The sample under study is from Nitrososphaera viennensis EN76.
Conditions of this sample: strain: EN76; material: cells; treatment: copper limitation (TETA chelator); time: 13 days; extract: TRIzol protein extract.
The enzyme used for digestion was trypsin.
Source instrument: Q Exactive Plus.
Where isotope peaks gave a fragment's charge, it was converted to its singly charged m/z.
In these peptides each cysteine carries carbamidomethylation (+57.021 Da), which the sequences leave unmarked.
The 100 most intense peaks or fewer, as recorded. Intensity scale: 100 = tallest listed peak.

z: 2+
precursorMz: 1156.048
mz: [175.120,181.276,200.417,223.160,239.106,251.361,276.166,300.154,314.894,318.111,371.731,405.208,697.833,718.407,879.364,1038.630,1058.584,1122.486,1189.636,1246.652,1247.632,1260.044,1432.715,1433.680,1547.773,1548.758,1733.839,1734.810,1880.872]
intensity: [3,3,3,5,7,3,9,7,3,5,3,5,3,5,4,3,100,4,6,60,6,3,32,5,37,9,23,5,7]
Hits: {"LGEMFWDWGMPTAASLIETR": "99%"}
Calculated monoisotopic mass: 2310.0813 Da
Intensity explained: 83%
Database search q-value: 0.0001
Taxon: Nitrososphaera viennensis
Neutral mass: 2310.081 Da
Stretches of unproven order: L1-E3, P11-A14, S15-I17
Fragment ions:
175.120,y1
276.166,y2
405.208,y3
718.407,y6
1058.584,y10
1189.636,y11
1246.652,y12
1432.715,y13
1547.773,y14
1733.839,y15
1880.872,y16
300.154,b3
879.364,b7
1122.486,b9
318.111,internal GEM